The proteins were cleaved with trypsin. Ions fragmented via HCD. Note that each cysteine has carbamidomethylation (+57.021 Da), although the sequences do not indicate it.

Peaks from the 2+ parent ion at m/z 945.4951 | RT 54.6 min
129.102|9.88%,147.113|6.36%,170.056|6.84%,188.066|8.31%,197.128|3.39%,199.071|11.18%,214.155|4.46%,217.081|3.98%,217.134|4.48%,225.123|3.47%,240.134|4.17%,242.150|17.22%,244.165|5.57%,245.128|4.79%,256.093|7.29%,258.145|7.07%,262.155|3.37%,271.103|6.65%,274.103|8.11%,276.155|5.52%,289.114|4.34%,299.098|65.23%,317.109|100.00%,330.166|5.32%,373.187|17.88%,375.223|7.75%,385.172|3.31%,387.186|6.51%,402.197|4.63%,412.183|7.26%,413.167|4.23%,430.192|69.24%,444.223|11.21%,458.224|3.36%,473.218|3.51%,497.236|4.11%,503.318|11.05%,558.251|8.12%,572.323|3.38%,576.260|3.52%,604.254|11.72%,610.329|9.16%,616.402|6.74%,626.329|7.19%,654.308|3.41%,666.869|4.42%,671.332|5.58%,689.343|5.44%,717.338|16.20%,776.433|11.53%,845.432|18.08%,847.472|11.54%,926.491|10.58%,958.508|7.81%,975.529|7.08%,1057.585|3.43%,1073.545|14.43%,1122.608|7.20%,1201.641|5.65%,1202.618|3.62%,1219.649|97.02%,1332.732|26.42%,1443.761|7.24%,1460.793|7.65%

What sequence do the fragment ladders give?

Precursor m/z = 945.4951, charge = 2+, neutral mass = 1888.976 Da.

y ladder as read from the C-terminus, with water plus a proton (19.018) as the base:
y1 147.113: +128.095 = K
y2 276.155: +129.042 = E
y3 375.223: +99.068 = V
y4 503.318: +128.095 = K
y5 616.402: +113.084 = L/I
y6 776.433: +160.031 = C(+57.02)
y7 847.472: +71.039 = A
y8 975.529: +128.057 = Q
y10 1219.649: +244.120 = possibly F + P, or L/I + M
y11 1332.732: +113.083 = L/I
y12 1460.793: +128.061 = Q
How far from the last y ion to MH+? 429.19 = a stretch that the mass alone does not identify

b series | from N-terminus | start H+ (1.007):
b 188.066: +187.059 = a stretch that the mass alone does not identify
b 317.109: +129.043 = E
b 430.192: +113.083 = L/I
b 558.251: +128.059 = Q
b 671.332: +113.081 = L/I

These singly charged ions give only part of the sequence: [gap 187.059]ELQL[gap 244.120]QACLKVEK. Mass does not tell L from I, so L stands for either.

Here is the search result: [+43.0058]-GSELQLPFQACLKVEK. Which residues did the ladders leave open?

187.059: [+43.0058]-GS, 187.059 by calculation
244.120: PF, 244.121 by calculation
Calculated mass 1888.972 Da; observed 1888.976 Da.

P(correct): 0.99
Ions assigned: 129.102 -> y1-H2O; 147.113 -> y1; 170.056 -> b2-H2O; 188.066 -> b2; 199.071 -> internal-SE-H2O; 214.155 -> internal-LQ-CO; 217.081 -> internal-SE; 217.134 -> internal-PF-CO; 242.150 -> internal-LQ; 245.128 -> internal-PF; 258.145 -> y2-H2O; 276.155 -> y2; 289.114 -> a3; 299.098 -> b3-H2O; 317.109 -> b3; 330.166 -> internal-SEL; 373.187 -> internal-PFQ; 375.223 -> y3; 402.197 -> a4; 412.183 -> b4-H2O; 430.192 -> b4; 444.223 -> internal-PFQA; 458.224 -> internal-SELQ; 473.218 -> internal-QACL; 503.318 -> y4; 558.251 -> b5; 604.254 -> internal-PFQAC; 610.329 -> y10++; 616.402 -> y5; 654.308 -> b6-NH3; 666.869 -> y11++; 671.332 -> b6; 717.338 -> internal-PFQACL; 776.433 -> y6; 847.472 -> y7; 958.508 -> y8-NH3; 975.529 -> y8; 1201.641 -> y10-H2O; 1202.618 -> y10-NH3; 1219.649 -> y10; 1332.732 -> y11; 1443.761 -> y12-NH3; 1460.793 -> y12